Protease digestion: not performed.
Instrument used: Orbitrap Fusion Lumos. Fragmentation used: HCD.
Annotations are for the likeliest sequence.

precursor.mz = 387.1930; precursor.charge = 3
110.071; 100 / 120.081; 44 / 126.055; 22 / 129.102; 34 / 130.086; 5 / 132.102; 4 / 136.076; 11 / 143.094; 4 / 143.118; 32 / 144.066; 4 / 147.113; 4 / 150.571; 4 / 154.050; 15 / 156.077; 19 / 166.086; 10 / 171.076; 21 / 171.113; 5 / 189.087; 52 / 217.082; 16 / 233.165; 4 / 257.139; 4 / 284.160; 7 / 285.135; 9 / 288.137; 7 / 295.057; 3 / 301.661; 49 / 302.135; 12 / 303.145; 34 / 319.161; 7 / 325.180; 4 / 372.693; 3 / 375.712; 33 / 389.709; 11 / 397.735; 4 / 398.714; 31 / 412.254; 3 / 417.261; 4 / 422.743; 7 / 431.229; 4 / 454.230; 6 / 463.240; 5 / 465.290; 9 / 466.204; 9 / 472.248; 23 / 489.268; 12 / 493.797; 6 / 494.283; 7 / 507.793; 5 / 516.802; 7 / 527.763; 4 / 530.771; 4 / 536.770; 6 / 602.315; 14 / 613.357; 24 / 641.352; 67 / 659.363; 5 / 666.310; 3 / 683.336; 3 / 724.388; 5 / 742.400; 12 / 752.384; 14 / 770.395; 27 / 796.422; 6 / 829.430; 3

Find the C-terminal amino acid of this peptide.
F, that is, phenylalanine.

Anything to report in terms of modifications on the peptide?
Negative.

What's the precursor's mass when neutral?
1158.557 Da, i.e. (m/z − 1.00728) × 3.

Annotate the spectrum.
y1 166.09; y2 303.15; y5 683.34; y6 796.42; y6(2+) 398.71; y7(2+) 472.25; y8(2+) 536.77; b2 217.08; y2-18 285.14; y5-17 666.31; y6-18(2+) 389.71; y7-18(2+) 463.24; y8-18(2+) 527.76; a2 189.09; internal-FLR 417.26; internal-LRSH 494.28; H immonium 110.07; F immonium 120.08

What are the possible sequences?
SEFLRSHHF
Probability correct: 0.99

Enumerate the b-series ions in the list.
b2.

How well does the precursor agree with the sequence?
Referenced to the computed m/z of 387.1930, the error is +0.1 ppm.